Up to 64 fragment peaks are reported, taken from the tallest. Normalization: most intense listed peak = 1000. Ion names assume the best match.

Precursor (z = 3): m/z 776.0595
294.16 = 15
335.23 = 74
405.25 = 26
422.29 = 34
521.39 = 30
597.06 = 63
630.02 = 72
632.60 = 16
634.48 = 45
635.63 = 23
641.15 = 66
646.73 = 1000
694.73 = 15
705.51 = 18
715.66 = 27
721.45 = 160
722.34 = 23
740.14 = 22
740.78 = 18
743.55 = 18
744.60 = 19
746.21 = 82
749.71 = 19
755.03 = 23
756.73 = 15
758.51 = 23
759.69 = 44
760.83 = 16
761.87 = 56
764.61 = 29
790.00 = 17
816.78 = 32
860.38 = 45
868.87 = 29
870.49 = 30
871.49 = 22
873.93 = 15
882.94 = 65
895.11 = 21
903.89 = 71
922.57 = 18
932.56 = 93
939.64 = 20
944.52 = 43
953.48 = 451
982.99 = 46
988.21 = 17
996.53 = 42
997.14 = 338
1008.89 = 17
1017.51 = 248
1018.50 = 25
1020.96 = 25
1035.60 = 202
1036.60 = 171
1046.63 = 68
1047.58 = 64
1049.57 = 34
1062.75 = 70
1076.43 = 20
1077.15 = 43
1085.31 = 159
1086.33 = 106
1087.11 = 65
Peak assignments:
335.23 → y2
422.29 → a2
521.39 → b3
634.48 → b4
635.63 → b4 isotope
641.15 → b9^2+
746.21 → b11^2+
1046.63 → y8
Peptide matches: {"(tmt)-GYAIC(cam)QTTRPLSWVEC(cam)R": "90%"}
Mods: a TMT 6/10/11-plex tag on the N-terminus, carbamidomethylation on C5 and carbamidomethylation on C16 | Share of listed intensity explained: 9% | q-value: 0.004 | Order not shown by the fragments: G1-A3, C5-R9, P10-L11, S12-E15, C16-R17

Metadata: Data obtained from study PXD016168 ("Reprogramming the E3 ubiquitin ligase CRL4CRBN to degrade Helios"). Sample origin: Homo sapiens. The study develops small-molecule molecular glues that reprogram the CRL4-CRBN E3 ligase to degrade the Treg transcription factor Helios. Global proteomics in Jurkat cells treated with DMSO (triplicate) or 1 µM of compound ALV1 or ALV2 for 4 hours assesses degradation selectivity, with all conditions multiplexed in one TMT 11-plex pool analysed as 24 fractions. Sample details: run type: fraction series; strain: Jurkat; material: cells; health: T-cell acute lymphoblastic leukemia cell line; time: 4 hours; tmt channels: vehicle (DMSO) x3, ALV1 1 µM, ALV2 1 µM; fraction: 12. For digestion, trypsin was used. Instrument = Orbitrap Fusion Lumos; fragmentation = CID. Fragment m/z values are accurate only to about 0.5.